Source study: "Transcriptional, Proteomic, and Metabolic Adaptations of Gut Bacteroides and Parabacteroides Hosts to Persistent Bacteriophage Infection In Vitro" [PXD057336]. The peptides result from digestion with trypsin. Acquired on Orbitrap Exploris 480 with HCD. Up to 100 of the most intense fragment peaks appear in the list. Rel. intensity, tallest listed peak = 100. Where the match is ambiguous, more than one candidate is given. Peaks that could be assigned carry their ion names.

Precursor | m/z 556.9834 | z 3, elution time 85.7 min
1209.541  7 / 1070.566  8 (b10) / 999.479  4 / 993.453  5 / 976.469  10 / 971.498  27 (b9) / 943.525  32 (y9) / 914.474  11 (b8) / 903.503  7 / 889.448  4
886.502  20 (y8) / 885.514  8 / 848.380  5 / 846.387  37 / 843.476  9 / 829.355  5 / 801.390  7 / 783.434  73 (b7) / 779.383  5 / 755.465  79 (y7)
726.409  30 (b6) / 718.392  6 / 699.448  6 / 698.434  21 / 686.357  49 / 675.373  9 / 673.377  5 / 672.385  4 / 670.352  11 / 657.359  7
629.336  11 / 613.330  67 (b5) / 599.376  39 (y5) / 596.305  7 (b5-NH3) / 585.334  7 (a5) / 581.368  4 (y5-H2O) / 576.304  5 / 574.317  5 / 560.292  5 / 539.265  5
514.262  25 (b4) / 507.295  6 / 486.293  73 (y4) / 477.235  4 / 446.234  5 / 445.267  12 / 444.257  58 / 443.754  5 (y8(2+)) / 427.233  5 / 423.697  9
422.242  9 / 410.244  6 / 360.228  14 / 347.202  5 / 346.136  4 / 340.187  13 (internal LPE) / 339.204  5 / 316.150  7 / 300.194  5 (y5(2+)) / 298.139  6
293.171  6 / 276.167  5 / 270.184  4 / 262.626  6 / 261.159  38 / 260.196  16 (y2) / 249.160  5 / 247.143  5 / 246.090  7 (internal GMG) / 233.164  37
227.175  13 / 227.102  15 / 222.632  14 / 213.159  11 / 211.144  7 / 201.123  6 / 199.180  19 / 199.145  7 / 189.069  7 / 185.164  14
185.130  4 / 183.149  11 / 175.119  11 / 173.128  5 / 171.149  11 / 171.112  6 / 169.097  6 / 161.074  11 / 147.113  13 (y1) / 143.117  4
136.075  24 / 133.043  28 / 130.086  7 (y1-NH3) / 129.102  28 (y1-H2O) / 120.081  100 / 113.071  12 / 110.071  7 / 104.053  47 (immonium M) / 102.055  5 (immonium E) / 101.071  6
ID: LRDEVIGMGVLPEIK
Probability: 99%
Close rivals: n/a
PTMs: none | Backbone bonds with an ion: 10 of 14 | Order taken from the database: L1-E4, P12-E13
Probably co-isolated: LFVVDTFC(+57.02)GANPATR (3+, m/z 556.61): y1 175.12, b2 261.16, y2 276.17, y3 347.20, b3 360.23, y4 444.26, y6 629.34, b6 675.37, y7 686.36, y8 846.39, y9 993.45